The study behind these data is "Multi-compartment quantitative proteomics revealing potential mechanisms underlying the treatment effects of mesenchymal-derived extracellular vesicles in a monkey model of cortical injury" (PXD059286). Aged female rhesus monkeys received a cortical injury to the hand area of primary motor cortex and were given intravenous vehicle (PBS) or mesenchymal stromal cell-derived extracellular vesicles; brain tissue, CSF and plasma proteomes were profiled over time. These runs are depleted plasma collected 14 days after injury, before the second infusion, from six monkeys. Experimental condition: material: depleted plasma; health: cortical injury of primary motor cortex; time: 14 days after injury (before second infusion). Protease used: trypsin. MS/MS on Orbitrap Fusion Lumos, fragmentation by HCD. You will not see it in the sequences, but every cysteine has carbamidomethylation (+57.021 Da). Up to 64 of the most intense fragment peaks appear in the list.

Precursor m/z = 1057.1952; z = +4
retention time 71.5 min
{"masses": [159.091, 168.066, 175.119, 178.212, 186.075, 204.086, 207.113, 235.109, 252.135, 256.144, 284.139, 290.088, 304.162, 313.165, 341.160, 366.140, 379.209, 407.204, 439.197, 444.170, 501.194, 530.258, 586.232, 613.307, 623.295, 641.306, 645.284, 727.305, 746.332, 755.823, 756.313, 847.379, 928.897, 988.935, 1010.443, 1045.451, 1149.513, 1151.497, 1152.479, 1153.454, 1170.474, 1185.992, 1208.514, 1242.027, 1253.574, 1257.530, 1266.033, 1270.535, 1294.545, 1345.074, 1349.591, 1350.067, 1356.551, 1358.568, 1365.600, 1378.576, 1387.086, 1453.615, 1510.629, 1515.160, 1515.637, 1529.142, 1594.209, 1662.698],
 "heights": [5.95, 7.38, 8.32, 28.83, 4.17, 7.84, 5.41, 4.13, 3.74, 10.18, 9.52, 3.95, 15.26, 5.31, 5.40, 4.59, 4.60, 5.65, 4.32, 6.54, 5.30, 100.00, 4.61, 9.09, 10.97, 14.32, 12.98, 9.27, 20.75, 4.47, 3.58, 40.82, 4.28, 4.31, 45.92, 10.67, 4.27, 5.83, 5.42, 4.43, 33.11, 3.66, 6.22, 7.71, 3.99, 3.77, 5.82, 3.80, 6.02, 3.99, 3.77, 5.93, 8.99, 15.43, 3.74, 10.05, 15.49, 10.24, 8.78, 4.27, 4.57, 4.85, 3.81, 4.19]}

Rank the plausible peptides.
  FSPATHPSEGLEENYCRNPDNDGQGPWCYTTDPEER [very strong]

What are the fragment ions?
W immonium 159.091, y1 175.119, a2 207.113, b2 235.109, internal PW-CO 256.144, internal PW 284.139, y2 304.162, internal GPW 341.160, internal PATH 407.204, internal PWC 444.170, internal GPWC 501.194, y4 530.258, a6 613.307, b6-H2O 623.295, b6 641.306, y5 645.284, y11++ 727.305, y6 746.332, y12++ 755.823, y7 847.379, y8 1010.443, b18++ 1045.451, b20++ 1151.497, y9-NH3 1153.454, y9 1170.474, b21++ 1208.514, b12 1253.574, b22-NH3++ 1257.530, b22++ 1266.033, b23++ 1294.545, b24-NH3++ 1350.067, y10 1356.551, b24++ 1358.568, b25-NH3++ 1378.576, b25++ 1387.086, y11 1453.615, y12 1510.629

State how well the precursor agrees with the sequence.
Calculated m/z 1057.1935 implies an error of +1.6 ppm.